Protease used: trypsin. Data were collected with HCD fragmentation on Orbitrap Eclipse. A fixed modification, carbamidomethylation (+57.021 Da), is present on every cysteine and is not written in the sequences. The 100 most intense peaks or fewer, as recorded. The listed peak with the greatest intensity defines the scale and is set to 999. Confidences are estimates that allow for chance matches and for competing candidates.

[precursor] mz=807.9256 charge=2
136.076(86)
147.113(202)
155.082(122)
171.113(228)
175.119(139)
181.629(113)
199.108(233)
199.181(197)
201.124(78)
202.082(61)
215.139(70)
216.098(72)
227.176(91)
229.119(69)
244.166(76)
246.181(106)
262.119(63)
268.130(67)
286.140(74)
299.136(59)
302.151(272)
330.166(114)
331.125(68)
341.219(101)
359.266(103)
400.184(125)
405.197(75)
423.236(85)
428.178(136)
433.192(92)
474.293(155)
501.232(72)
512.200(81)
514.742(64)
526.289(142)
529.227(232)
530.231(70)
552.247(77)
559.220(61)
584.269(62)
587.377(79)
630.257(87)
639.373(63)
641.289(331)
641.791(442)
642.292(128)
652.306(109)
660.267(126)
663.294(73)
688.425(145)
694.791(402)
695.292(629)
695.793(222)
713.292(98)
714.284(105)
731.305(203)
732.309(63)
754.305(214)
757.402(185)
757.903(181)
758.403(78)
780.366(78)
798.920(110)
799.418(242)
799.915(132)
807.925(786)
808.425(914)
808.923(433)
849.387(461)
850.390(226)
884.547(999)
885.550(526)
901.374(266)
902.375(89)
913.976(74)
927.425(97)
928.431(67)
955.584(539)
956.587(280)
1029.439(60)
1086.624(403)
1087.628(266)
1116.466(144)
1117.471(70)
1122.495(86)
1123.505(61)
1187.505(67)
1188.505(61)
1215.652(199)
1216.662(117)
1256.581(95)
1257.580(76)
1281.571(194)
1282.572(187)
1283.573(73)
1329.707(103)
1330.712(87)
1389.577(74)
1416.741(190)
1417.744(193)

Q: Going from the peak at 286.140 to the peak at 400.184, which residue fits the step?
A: The two peaks differ by 114.044; this matches asparagine (N), residue mass 114.043.

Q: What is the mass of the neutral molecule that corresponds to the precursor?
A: Computed: 1613.837 Da. Method: (m/z − 1.00728) × 2.

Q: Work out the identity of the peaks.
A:
- y1, 147.113
- a2, 171.113
- b2, 199.108
- int VT, 201.124
- int SN, 202.082
- int TI, 215.139
- int ID, 229.119
- y2, 246.181
- b3-H2O, 268.130
- b3, 286.140
- int PSN, 299.136
- int TID, 330.166
- int SNE, 331.125
- y3, 359.266
- b4, 400.184
- int PSNE, 428.178
- y4, 474.293
- a5, 501.232
- b5-NH3, 512.200
- int PVTID, 526.289
- b5, 529.227
- b5 13C, 530.231
- int PSNEM, 559.220
- y5, 587.377
- int PSNEMA, 630.257
- int PVTIDL, 639.373
- b6, 660.267
- y6, 688.425
- b7-H2O, 713.292
- b7-NH3, 714.284
- b7, 731.305
- b7 13C, 732.309
- y14++, 757.402
- y14++ 13C, 757.903
- y14++ 13C2, 758.403
- precursor-H2O++, 798.920
- precursor-NH3++, 799.418
- precursor-NH3++ 13C, 799.915
- precursor++, 807.925
- precursor++ 13C, 808.425
- precursor++ 13C2, 808.923
- y8, 884.547
- y8 13C, 885.550
- b9, 927.425
- b9 13C, 928.431
- y9, 955.584
- y9 13C, 956.587
- y10, 1086.624
- y10 13C, 1087.628
- b12, 1256.581
- b12 13C, 1257.580
- y12, 1329.707
- y12 13C, 1330.712
- y13, 1416.741
- y13 13C, 1417.744

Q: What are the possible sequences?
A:
1. TPSNEMAPVTIDLVK - 99%
Probably co-isolated: IKSGEEDFESLASQFSDCSSAK, 3+, precursor 808.03. Ions: y5 552.247, y7 754.305, y8 901.374, y9 1029.439, y10 1116.466, b10 1122.495, y11 1187.505